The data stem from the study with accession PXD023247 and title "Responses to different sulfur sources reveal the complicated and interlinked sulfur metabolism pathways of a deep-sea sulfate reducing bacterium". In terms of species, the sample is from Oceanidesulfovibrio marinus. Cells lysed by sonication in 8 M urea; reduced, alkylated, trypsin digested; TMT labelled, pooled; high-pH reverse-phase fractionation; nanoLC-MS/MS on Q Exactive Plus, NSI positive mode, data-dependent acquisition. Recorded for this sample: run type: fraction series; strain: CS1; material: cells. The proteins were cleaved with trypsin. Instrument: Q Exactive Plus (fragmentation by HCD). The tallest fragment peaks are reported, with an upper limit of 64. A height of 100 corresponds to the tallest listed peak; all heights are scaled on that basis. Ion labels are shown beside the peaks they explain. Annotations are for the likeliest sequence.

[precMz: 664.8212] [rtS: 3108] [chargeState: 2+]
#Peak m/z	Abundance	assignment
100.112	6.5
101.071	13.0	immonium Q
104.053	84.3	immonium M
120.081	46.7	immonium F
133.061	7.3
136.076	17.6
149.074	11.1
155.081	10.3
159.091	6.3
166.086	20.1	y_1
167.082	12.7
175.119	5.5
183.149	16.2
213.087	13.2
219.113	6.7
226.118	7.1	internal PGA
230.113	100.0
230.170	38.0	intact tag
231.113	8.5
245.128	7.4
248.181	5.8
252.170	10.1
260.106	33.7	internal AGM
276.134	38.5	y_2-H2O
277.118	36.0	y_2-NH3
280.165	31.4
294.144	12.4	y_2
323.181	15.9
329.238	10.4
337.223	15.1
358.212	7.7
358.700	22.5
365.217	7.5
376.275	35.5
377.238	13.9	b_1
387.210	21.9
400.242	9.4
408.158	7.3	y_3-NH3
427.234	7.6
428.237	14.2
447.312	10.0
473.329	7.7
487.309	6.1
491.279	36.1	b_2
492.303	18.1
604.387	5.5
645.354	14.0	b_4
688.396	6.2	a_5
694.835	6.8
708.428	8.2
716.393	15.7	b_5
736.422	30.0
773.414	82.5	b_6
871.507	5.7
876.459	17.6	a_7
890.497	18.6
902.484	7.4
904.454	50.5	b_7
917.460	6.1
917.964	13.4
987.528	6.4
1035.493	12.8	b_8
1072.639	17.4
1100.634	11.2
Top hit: [TMT6plex]-FNPGAGMMQF
How sure: 99%
PTMs: a TMT 6/10/11-plex tag on the N-terminus
Theoretical neutral mass: 1327.6256 Da
Precursor mass error: +1.7 ppm
From protein: ATP-dependent zinc metalloprotease FtsH (ftsH, A0A6P1ZDY7)
Termini: one end was not made by the enzyme
Residues the ladder does not order: P3-G4